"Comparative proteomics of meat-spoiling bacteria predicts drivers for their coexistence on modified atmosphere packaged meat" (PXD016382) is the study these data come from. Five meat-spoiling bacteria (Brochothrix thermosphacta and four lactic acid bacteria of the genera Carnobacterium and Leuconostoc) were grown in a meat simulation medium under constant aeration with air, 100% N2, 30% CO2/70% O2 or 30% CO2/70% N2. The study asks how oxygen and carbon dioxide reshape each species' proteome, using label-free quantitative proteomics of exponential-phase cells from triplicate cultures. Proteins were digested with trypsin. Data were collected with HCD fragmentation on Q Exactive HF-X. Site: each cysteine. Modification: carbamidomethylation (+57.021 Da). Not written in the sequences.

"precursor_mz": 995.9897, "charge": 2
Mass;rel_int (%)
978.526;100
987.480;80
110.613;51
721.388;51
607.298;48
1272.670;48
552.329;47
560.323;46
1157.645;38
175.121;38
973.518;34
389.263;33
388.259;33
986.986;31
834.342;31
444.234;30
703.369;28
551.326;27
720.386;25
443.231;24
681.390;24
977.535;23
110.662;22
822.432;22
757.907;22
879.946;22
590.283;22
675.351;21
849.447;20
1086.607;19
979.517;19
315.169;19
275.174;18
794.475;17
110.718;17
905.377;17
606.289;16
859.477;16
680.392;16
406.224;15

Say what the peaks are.
175.121 y1 +R | 560.323 y4 +EQK | 675.351 y5 +D | 859.477 y7 +AL | 973.518 y8 +N | 1086.607 y9 +L | 1157.645 y10 +A | 1272.670 y11 +D | 757.907 y13(2+) +NK | 822.432 y14(2+) +E | 879.946 y15(2+) +D | 834.342 b7 | 905.377 b8 +A | 986.986 precursor-18(2+) | 987.480 precursor-17(2+) | 315.169 KDA internal

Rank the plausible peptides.
1) TMDENKDALNALDEQKR	firm

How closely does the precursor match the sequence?
Theoretical m/z 995.9786; mass error +11.2 ppm.

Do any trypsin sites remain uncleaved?
No cut occurred after K6 and K16, so the count is 2.